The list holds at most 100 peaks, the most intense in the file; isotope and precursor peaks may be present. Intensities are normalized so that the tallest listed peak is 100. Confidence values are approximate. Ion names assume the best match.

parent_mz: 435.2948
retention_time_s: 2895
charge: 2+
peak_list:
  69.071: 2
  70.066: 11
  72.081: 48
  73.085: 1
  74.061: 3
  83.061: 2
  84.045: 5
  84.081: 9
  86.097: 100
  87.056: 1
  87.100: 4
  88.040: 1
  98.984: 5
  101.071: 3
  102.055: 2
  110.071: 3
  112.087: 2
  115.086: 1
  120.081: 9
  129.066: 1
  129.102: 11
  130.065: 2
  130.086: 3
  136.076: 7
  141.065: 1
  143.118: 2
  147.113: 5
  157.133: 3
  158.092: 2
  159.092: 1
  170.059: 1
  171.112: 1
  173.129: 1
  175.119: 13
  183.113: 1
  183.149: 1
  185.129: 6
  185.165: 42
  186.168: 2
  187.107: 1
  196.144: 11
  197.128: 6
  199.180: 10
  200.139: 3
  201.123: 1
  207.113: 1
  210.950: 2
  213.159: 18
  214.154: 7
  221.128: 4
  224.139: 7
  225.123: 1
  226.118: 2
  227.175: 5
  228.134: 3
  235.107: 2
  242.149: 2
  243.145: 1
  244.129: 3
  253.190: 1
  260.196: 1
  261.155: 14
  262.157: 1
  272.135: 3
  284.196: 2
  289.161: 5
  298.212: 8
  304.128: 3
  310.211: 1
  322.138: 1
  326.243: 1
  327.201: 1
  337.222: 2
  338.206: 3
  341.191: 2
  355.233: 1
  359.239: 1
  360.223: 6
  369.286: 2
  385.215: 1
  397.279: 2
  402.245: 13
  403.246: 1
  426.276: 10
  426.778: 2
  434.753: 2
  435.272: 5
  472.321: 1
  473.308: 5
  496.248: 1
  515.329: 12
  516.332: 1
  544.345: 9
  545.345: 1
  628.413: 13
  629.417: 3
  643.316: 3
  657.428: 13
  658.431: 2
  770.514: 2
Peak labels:
- y1+, 147.11
- y2+, 261.16
- y3+, 360.22
- y4+, 473.31
- y5+, 544.35
- y6+, 657.43
- y7+, 770.51
- b2+, 213.16
- b3+, 326.24
- b4+, 397.28
- y1-H2O+, 129.10
- y1-NH3+, 130.09
- y2-H2O+, 243.15
- y2-NH3+, 244.13
- a2+, 185.17
- a4+, 369.29
- int(LA-CO), 157.13
- int(LA), 185.13
- int(LL-CO), 199.18
- int(LL), 227.18
- int(ALV), 284.20
- int(LLA), 298.21
- int(LVN), 327.20
- immonium V, 72.08
- immonium K-NH3, 84.08
- immonium L/I, 86.10
- immonium N, 87.06
- immonium V M+1, 73.09
- immonium L/I M+1, 87.10
- a2+ M+1, 186.17
- y2+ M+1, 262.16
- y5+ M+1, 545.35
- y6+ M+1, 658.43
Candidates, best first:
* VLLALVNK (confidence 0.99)
PTMs: none
Formula: C41H76N10O10
Error: +0.5 ppm
Share of listed intensity explained: 59%
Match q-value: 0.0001
Observed mass: 868.575 Da

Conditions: The specimen is from Moorella thermoacetica ATCC 39073. The sample: strain: ATCC 39073; material: spores; treatment: sporulation at 55 °C; medium: meat liver agar; extract: total spore protein extract. Proteins were digested with trypsin. MS2 spectra: HCD, acquired on Exactive Plus.